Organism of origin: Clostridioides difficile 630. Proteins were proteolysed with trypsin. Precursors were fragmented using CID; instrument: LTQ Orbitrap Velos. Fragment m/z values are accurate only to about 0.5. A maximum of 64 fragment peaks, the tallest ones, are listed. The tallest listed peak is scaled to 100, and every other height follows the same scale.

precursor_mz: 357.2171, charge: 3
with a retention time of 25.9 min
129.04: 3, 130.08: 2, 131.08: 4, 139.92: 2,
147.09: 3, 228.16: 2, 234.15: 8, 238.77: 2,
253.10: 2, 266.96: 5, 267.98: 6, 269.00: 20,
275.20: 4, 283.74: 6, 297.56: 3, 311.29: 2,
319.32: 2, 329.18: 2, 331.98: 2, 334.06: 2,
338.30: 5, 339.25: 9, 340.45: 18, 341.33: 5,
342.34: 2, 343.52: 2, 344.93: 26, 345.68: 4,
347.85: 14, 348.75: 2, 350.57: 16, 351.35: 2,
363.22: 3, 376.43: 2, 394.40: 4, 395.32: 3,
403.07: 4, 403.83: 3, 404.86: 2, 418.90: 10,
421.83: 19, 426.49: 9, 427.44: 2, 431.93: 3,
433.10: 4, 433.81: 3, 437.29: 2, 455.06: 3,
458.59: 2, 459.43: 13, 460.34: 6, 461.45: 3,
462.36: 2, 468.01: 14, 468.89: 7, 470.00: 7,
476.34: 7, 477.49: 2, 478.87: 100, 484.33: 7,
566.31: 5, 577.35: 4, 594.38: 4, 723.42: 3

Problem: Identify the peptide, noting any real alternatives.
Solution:
- INRPLIESK - 0.99

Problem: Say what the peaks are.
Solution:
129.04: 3 none, 130.08: 2 none, 131.08: 4 none, 139.92: 2 none,
147.09: 3 y1, 228.16: 2 b2, 234.15: 8 y2, 238.77: 2 none,
253.10: 2 none, 266.96: 5 none, 267.98: 6 none, 269.00: 20 none,
275.20: 4 none, 283.74: 6 none, 297.56: 3 none, 311.29: 2 none,
319.32: 2 none, 329.18: 2 none, 331.98: 2 none, 334.06: 2 none,
338.30: 5 none, 339.25: 9 none, 340.45: 18 none, 341.33: 5 none,
342.34: 2 none, 343.52: 2 none, 344.93: 26 none, 345.68: 4 none,
347.85: 14 none, 348.75: 2 none, 350.57: 16 none, 351.35: 2 none,
363.22: 3 y3, 376.43: 2 none, 394.40: 4 none, 395.32: 3 none,
403.07: 4 none, 403.83: 3 none, 404.86: 2 none, 418.90: 10 b7++,
421.83: 19 y7++, 426.49: 9 none, 427.44: 2 none, 431.93: 3 none,
433.10: 4 none, 433.81: 3 none, 437.29: 2 none, 455.06: 3 none,
458.59: 2 none, 459.43: 13 none, 460.34: 6 none, 461.45: 3 none,
462.36: 2 none, 468.01: 14 none, 468.89: 7 none, 470.00: 7 none,
476.34: 7 y4, 477.49: 2 y4 M+1, 478.87: 100 y8++, 484.33: 7 none,
566.31: 5 none, 577.35: 4 none, 594.38: 4 b5, 723.42: 3 none

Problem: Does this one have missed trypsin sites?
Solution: It has none.

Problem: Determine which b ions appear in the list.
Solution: b2, b5 and b7.

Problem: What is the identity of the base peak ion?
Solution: What appears at m/z 478.87 is y8++, namely the last 8 residues (NRPLIESK), charge 2+.